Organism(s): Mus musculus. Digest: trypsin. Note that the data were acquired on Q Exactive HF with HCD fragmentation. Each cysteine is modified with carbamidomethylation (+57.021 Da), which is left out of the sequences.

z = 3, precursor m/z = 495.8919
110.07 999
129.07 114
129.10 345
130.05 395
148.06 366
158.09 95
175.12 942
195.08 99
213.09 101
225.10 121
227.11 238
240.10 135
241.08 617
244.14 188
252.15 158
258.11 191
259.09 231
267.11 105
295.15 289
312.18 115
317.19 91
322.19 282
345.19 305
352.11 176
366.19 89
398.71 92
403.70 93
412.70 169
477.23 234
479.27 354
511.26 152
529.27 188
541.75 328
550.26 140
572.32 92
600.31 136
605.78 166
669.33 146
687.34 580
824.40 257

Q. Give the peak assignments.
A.
148.06 y1 +E
244.14 b2 +SR
345.19 b3 +T
529.27 b5 +PS
600.31 b6 +A
687.34 b7 +S
824.40 b8 +H
412.70 b8++
477.23 b9++ +E
541.75 b10++ +E
605.78 b11++ +Q
130.05 y1-H2O
258.11 y2-H2O
259.09 y2-NH3
227.11 b2-NH3
511.26 b5-H2O
669.33 b7-H2O
403.70 b8-H2O++
317.19 a3
572.32 a6
225.10 SH internal
267.11 HE internal
110.07 imm(H)

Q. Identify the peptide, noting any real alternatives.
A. SRTPSASHEEQQE [confident]